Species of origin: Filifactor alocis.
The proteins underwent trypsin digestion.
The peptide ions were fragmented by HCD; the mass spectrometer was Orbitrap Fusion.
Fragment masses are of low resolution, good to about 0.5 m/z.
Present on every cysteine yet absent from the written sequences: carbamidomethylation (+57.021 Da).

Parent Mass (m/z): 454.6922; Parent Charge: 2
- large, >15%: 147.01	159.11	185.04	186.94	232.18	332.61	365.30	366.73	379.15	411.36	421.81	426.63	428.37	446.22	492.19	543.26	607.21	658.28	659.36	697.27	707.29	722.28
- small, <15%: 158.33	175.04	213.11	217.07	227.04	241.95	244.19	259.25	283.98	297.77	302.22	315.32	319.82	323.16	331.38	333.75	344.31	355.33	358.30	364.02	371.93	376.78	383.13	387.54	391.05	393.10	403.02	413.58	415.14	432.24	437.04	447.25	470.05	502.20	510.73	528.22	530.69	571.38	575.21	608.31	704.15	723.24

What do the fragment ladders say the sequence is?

A precursor at m/z 454.6922 with charge 2+ means a neutral mass of 907.370 Da.

y series from the C-terminal end, starting value H2O + H+ (19.018):
y1 175.04: +156.02 = R
y2 232.18: +57.14 = G
y3 379.15: +146.97 = tentatively F, or M(+15.99)
y4 492.19: +113.04 = L/I
y5 607.21: +115.02 = D
y6 722.28: +115.07 = D
Gap between the last y ion and the whole peptide (MH+): 186.10 = a gap, perhaps W, or A + D, or E + G, or S + V

Result: [186.10]DDL[146.97]GR, incomplete where a mass is shown. Read L as L or I.

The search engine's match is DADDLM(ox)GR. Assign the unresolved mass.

186.10 Da is DA, whose residues add up to 186.064.
146.97 Da is M(ox), whose residues add up to 147.035.
Total: 907.371 Da calculated, 907.370 Da from the precursor.

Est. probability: 99%
Annotated peaks: [(159.11, "a(2)"), (722.28, "y(6)"), (186.94, "b(2)"), (607.21, "y(5)"), (379.15, "y(3)"), (492.19, "y(4)"), (232.18, "y(2)"), (723.24, "y(6) iso1"), (175.04, "y(1)"), (608.31, "y(5) iso1"), (283.98, "b(3)-H2O")]